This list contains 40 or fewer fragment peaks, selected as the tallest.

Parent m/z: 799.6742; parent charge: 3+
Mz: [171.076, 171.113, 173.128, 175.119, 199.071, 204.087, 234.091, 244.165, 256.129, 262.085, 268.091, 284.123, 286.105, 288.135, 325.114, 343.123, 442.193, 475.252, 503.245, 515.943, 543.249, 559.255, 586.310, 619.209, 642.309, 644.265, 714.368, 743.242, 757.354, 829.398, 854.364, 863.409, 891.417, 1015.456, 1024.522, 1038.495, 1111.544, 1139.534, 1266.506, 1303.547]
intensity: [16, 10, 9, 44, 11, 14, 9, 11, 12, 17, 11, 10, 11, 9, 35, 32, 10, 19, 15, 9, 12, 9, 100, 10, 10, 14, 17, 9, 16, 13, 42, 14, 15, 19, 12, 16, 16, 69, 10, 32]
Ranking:
* SC[Propionamide]VDPALYC[Propionamide]NC[Propionamide]DADQPQWR, probability 0.99
Mods: propionamide on C2, propionamide on C9 and propionamide on C11 | Theoretical neutral mass: 2395.9984 Da | Protein: Contactin-associated protein 1 (CNTNAP1, P78357) | Protein positions: 722-740 | Protein's organism: Homo sapiens | Residues whose order the peaks leave open: S1-C2, V3-A6, Y8-C9, N10-C11, D12-A13, P16-W18
Peak assignments: 175.12: y1 | 586.31: y4 | 714.37: y5 | 829.40: y6 | 1015.46: y8 | 1303.55: y10 | 262.09: b2 | 644.27: b6 | 757.35: b7 | 234.09: a2 | 284.12: int(DPA)

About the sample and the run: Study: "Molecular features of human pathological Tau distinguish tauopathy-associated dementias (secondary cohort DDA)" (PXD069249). The material is from Homo sapiens. Experimental condition: material: brain tissue, Brodmann area 39; extract: sarkosyl-insoluble fraction; clinical group: progressive supranuclear palsy. Digestion: trypsin. MS/MS on Q Exactive HF, fragmentation by HCD.